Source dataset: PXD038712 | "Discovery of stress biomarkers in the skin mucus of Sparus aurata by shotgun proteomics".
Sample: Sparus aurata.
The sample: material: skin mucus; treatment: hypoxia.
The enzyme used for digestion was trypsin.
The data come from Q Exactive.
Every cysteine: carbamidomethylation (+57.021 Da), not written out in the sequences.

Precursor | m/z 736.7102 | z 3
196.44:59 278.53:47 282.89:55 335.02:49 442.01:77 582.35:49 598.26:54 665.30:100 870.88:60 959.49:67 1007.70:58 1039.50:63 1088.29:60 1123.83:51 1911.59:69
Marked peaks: 665.30: y6; 1039.50: y9; 959.49: b8
Top candidate: YPVPEPYLPLNFINSTGMR
P(correct): 0.50
Alternatives: YPVPEPYLPINFINSTGMR, probability 0.05